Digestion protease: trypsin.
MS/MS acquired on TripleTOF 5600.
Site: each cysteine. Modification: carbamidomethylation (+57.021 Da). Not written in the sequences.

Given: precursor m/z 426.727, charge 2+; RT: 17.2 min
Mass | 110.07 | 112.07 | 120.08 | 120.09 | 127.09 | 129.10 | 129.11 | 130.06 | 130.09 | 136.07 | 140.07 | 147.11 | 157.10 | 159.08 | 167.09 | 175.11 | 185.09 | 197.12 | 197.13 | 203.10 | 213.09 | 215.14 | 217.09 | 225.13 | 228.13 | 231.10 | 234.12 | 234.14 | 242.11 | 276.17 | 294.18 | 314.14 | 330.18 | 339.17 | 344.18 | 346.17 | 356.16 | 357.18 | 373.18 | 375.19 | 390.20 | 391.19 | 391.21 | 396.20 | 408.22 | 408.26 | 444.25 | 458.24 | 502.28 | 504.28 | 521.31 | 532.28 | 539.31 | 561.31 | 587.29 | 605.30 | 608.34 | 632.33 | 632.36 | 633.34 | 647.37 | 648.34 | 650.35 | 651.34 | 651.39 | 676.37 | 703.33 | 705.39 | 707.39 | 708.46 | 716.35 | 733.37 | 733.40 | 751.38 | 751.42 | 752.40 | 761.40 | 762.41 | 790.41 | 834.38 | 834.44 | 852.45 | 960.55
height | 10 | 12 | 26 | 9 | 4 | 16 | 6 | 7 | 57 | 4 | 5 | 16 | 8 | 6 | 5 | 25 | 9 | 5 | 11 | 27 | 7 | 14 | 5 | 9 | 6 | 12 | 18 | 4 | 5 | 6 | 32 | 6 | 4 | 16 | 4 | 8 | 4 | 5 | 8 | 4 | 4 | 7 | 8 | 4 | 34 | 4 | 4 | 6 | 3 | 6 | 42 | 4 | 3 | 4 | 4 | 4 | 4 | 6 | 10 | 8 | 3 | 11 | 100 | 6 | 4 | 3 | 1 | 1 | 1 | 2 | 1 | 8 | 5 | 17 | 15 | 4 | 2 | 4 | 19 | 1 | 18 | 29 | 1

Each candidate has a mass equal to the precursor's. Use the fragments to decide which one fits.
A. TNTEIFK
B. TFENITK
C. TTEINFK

The answer is C, TTEINFK. Count the b and y ions that match: 2 for A, 2 for B and 6 for C.

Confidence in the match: very strong
Assigned peaks: 147.11 -> y1+; 294.18 -> y2+; 408.22 -> y3+; 521.31 -> y4+; 650.35 -> y5+; 203.10 -> b2+; 130.09 -> y1-NH3+; 504.28 -> y4-NH3+; 185.09 -> b2-H2O+; 314.14 -> b3-H2O+; 175.11 -> a2+; 852.45 -> precursor+; 213.09 -> int. TE-H2O; 228.13 -> int. IN; 231.10 -> int. TE; 339.17 -> int. EIN-H2O; 344.18 -> int. TEI; 357.18 -> int. EIN; 120.08 -> imm F